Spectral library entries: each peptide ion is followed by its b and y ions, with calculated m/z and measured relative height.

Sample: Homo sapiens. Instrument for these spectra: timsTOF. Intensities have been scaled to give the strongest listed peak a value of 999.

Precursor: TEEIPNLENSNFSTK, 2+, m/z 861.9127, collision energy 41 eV
[231.098, 97] = b2
[360.140, 572] = b3
[684.320, 524] = b6
[797.379, 330] = y7
[797.404, 572] = b7
[926.421, 999] = y8
[1039.505, 540] = y9
[1250.601, 153] = y11

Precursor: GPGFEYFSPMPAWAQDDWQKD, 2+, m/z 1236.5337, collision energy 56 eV
[576.278, 670] = y4
[798.346, 898] = b7
[806.332, 999] = y6
[885.378, 493] = b8
[982.430, 392] = b9
[1359.596, 228] = y11
[1490.637, 291] = y12
[1587.690, 645] = y13
[1674.722, 455] = y14

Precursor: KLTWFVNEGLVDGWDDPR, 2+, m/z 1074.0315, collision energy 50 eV
[272.172, 691] = y2
[387.199, 475] = y3
[502.226, 541] = y4
[676.382, 241] = b5
[688.305, 608] = y5
[745.326, 75] = y6
[775.450, 491] = b6
[889.493, 283] = b7
[959.422, 233] = y8
[1018.536, 175] = b8
[1075.557, 999] = b9
[1129.527, 325] = y10
[1372.613, 433] = y12

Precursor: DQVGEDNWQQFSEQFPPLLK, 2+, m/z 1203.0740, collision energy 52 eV
[343.161, 754] = b3
[470.334, 398] = y4
[529.225, 745] = b5
[567.386, 999] = y5
[714.455, 212] = y6
[758.295, 432] = b7
[1200.492, 254] = b10
[1205.656, 203] = y10
[1333.715, 262] = y11

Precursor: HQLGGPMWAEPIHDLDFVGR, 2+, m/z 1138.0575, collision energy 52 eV
[593.304, 988] = y5
[706.388, 834] = y6
[958.474, 329] = y8
[978.461, 110] = b9
[1071.558, 582] = y9
[1107.504, 549] = b10
[1168.611, 999] = y10

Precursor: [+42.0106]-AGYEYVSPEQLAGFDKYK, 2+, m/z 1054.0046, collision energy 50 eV
[334.140, 788] = b3
[438.271, 999] = y3
[463.182, 715] = b4
[553.298, 463] = y4
[626.246, 885] = b5
[725.314, 585] = b6
[812.346, 869] = b7
[828.425, 455] = y7
[1198.610, 585] = y10
[1295.663, 227] = y11
[1382.695, 179] = y12
[1481.763, 357] = y13
[1644.827, 73] = y14

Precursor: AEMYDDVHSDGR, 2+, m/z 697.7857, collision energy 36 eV
[232.140, 823] = y2
[347.167, 407] = y3
[434.199, 407] = y4
[571.258, 906] = y5
[610.218, 647] = b5
[670.327, 537] = y6
[785.354, 999] = y7
[900.381, 638] = y8
[961.372, 259] = b8
[1063.444, 435] = y9
[1163.431, 398] = b10
[1194.484, 814] = y10
[1323.527, 222] = y11

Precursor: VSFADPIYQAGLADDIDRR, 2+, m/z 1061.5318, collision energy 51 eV
[331.220, 188] = y2
[405.213, 156] = b4
[559.331, 999] = y4
[674.358, 475] = y5
[789.385, 475] = y6
[860.422, 410] = y7
[1021.499, 344] = b9
[1101.565, 303] = y10